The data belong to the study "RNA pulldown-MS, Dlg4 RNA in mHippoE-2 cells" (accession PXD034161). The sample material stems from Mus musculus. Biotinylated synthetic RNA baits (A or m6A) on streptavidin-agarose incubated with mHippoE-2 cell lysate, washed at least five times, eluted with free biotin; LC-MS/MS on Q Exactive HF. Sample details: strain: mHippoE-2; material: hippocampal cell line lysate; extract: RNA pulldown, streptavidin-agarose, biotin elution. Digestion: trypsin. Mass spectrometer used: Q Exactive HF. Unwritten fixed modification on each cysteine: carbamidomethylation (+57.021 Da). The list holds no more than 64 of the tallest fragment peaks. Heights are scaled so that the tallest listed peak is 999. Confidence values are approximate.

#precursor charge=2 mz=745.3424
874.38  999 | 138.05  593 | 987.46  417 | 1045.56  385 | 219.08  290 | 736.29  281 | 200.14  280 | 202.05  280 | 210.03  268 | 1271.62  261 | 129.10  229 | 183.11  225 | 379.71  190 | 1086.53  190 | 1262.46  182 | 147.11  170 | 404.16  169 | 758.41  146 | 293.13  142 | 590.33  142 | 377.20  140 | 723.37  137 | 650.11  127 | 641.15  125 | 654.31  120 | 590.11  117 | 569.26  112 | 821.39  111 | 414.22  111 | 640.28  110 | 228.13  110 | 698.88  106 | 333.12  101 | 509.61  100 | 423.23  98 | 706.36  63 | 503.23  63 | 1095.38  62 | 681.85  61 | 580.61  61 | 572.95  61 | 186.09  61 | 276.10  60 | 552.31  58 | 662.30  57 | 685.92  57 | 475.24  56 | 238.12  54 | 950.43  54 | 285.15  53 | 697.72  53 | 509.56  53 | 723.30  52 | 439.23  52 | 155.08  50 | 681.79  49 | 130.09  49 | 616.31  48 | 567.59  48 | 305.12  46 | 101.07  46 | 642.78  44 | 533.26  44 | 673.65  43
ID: AM(ox)GQVLPDEEQEK
Confidence: very high
Modified residues: oxidation on M2; Chemical formula: C61H100N16O25S; Precursor error: -4.3 ppm; Intensity explained: 38%; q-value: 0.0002; Source protein: Ribosomal biogenesis protein LAS1L (Las1l, A2BE28); Position in protein: 471-483; Neutral mass: 1488.670 Da
Fragment ions: {"y(7)": 874.38, "y(8)": 987.46, "b(2)": 219.08, "y(11)": 1271.62, "y(1)-18": 129.10, "y(9)": 1086.53, "y(1)": 147.11, "b(4)": 404.16, "internal-M(ox)GQ": 333.12, "b(5)": 503.23, "b(3)": 276.10, "b(6)-64": 552.31, "y(5)": 662.30, "a(5)": 475.24, "internal-GQV": 285.15, "b(5)-64": 439.23, "b(2)-64": 155.08, "y(1)-17": 130.09, "b(6)": 616.31, "imm(Q)": 101.07, "y(4)": 533.26}